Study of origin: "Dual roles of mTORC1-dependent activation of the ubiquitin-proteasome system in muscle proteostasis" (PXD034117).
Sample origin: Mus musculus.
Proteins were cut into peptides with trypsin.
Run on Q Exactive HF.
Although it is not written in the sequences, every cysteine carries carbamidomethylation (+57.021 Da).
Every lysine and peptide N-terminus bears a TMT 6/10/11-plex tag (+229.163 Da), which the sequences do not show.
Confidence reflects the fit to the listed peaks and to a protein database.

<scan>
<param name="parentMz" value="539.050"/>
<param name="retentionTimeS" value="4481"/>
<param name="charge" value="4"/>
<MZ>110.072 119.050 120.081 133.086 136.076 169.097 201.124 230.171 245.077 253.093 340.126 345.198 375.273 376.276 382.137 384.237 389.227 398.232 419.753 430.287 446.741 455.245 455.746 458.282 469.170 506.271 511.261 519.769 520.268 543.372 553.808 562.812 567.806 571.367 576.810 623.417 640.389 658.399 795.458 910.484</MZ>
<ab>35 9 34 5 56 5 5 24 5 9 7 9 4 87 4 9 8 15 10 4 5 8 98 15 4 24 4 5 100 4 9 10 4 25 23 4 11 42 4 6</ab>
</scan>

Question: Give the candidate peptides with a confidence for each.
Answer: DLISHDELFSDIYK
Match probability: 90%

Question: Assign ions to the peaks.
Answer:
- 110.072: immonium H
- 120.081: immonium F
- 136.076: immonium Y
- 201.124: IS internal
- 230.171: tag ion
- 245.077: DE internal
- 253.093: HD internal
- 340.126: SHD internal
- 345.198: b1
- 376.276: y1
- 382.137: HDE internal
- 389.227: b5-H2O^2
- 398.232: b5^2
- 430.287: a2
- 446.741: b6-H2O^2
- 455.746: b6^2
- 458.282: b2
- 469.170: SHDE internal
- 511.261: b7-H2O^2
- 520.268: b7^2
- 543.372: a3
- 567.806: b8-H2O^2
- 571.367: b3
- 576.810: b8^2
- 640.389: b4-H2O
- 658.399: b4
- 795.458: b5
- 910.484: b6

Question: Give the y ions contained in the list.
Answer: y1.

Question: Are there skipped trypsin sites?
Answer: No missed cleavages.